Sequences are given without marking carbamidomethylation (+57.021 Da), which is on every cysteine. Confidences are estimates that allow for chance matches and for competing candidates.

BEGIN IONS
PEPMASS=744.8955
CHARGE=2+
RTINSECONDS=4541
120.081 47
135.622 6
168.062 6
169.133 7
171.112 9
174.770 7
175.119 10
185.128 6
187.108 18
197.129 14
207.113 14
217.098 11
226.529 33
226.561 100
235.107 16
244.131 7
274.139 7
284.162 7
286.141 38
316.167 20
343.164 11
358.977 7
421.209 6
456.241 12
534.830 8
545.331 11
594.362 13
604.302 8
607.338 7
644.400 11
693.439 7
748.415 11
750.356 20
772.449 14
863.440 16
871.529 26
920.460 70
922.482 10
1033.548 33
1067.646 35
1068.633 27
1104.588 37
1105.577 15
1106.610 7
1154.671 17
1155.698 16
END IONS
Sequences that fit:
#1 LGDVALGLFNQGER (confidence 99%)
Elemental formula: C65H105N19O21 | Calculated mass: 1487.7732 Da | Intensity explained: 36% | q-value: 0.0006 | Source protein: Glucooligosaccharide oxidase (DAEQUDRAFT_717674, A0A165LPX3) | Precursor neutral mass: 1487.776 Da
Fragment matches: y8 920.460, immonium F 120.081, b3 286.141, y10 1104.588, y9 1033.548, y6 750.356, y7 863.440, b5 456.241, int GDVA 343.164, y1 175.119, b2 171.112

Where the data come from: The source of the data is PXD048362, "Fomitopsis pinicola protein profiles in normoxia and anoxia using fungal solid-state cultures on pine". Species sampled: Fomitopsis pinicola. Cleaved with trypsin. Tandem mass spectra were obtained on Orbitrap Exploris 480.